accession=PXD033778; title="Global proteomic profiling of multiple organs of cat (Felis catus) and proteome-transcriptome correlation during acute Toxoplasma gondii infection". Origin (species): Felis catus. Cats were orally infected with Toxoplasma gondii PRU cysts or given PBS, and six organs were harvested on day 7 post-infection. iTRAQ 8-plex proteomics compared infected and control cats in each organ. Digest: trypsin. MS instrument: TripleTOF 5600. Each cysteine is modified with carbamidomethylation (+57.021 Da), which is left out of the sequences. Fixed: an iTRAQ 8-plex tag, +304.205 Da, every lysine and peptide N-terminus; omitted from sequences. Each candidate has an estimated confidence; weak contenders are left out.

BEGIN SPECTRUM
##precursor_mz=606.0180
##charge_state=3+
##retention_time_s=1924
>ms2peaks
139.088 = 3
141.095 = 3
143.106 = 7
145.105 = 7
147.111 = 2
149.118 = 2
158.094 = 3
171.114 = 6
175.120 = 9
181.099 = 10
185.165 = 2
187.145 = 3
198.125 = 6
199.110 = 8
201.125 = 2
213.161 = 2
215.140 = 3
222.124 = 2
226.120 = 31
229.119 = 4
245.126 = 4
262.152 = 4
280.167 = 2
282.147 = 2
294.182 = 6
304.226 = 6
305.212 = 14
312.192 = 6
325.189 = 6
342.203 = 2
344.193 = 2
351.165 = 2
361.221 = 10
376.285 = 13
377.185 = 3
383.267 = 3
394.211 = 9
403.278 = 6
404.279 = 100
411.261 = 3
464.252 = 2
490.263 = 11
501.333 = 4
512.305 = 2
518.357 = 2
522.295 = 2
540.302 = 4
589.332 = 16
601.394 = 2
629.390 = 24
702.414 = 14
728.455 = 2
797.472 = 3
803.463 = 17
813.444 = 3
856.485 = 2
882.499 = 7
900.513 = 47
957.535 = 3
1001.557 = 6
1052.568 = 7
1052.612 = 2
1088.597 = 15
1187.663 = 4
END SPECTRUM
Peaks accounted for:
| m/z | ion |
|---|---|
| 175.120 | y1 +R |
| 262.152 | y2 +S |
| 361.221 | y3 +V |
| 490.263 | y4 +E |
| 589.332 | y5 +V |
| 702.414 | y6 +L |
| 803.463 | y7 +T |
| 900.513 | y8 +P |
| 1001.557 | y9 +T |
| 1088.597 | y10 +S |
| 1187.663 | y11 +V |
| 404.279 | b1 +V |
| 501.333 | b2 +P |
| 629.390 | b3 +Q |
| 728.455 | b4 +V |
| 158.094 | y1-NH3 |
| 245.126 | y2-NH3 |
| 344.193 | y3-NH3 |
| 882.499 | y8-H2O |
| 797.472 | b5-H2O |
| 376.285 | a1 |
| 601.394 | a3 |
| 171.114 | TP-CO internal |
| 181.099 | TP-H2O internal |
| 185.165 | LV-CO internal |
| 187.145 | TL-CO internal |
| 198.125 | PQ-CO internal |
| 199.110 | TP internal |
| 201.125 | VE-CO internal |
| 213.161 | LV internal |
| 215.140 | TL internal |
| 226.120 | PQ internal |
| 229.119 | VE internal |
| 294.182 | PTL-H2O internal |
| 312.192 | PTL internal |
| 325.189 | PQV internal |
| 342.203 | LVE internal |
| 411.261 | PTLV internal |
| 540.302 | PTLVE internal |
| 305.212 | intact tag |
Suggested sequence: VPQVSTPTLVEVSR 99%
Molecular formula: C73[13C]7H138N21[15N]O25; Calculated mass: 1815.0409 Da; Explained intensity: 84%; Residues the ladder does not order: none